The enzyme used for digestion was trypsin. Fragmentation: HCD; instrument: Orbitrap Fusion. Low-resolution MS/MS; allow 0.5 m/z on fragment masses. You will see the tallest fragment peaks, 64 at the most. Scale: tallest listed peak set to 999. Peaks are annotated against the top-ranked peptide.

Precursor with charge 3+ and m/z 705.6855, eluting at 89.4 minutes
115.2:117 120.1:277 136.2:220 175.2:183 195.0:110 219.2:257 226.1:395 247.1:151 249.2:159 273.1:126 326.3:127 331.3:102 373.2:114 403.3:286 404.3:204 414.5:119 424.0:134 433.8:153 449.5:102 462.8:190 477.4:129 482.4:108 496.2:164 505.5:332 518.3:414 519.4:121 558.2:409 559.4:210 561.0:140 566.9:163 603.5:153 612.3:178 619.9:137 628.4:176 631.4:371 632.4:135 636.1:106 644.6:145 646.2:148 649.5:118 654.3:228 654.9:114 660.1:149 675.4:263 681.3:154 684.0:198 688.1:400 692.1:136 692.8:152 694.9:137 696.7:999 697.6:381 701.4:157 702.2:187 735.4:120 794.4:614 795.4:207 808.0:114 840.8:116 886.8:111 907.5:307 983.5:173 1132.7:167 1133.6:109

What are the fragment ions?
175.2 y1 +R; 403.3 y3 +ID; 518.3 y4 +D; 631.4 y5 +L; 794.4 y6 +Y; 907.5 y7 +L; 1132.7 y9 +PQ; 566.9 y9^2; 247.1 b2 +VF; 983.5 b9; 219.2 a2; 120.1 Imm-F; 136.2 Imm-Y; 519.4 y4 isotope; 632.4 y5 isotope; 795.4 y6 isotope; 1133.6 y9 isotope

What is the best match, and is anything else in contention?
  VFTTFGNDTPQLYLDIDR 0.99

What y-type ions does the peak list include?
y1, y3, y4, y5, y6, y7 and y9.

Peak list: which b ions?
b2 and b9.

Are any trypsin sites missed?
Missed cleavages: none.